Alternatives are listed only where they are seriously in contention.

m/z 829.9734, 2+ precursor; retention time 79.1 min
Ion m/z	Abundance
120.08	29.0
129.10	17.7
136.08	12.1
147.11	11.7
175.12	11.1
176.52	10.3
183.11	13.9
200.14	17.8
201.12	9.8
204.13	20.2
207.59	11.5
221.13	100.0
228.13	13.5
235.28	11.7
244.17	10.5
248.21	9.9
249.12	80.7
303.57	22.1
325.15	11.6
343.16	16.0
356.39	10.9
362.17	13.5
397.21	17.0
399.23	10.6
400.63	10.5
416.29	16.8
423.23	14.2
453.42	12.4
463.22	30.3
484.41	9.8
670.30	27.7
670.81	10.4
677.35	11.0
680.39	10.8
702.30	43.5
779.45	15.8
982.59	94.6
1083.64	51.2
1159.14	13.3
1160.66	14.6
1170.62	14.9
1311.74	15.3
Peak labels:
* 120.08 = imm F
* 129.10 = y1-H2O
* 147.11 = y1
* 204.13 = y2
* 221.13 = a2
* 249.12 = b2
* 362.17 = internal FVN[Deamidated]
* 397.21 = internal PAEV
* 416.29 = y4
* 463.22 = b4
* 677.35 = b6
* 779.45 = y15++
* 982.59 = y10
* 1083.64 = y11
* 1311.74 = y13
Likeliest peptide: TFVN[Deamidated]ITPAEVGILVGK
Certainty: very strong
Other candidates: n/a
Intensity explained: 58%
Bond coverage: 9 of 15
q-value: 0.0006
Order not shown by the fragments: P7-I12, L13-V14

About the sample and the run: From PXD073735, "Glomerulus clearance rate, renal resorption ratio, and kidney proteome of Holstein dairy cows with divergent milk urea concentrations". The sample was prepared from Bos taurus. Conditions of this sample: strain: German Holstein; material: kidney cortex and medulla; medium: total mixed ration, 15% crude protein. Proteins were cut into peptides with trypsin. Mass spectrometer: Q Exactive HF.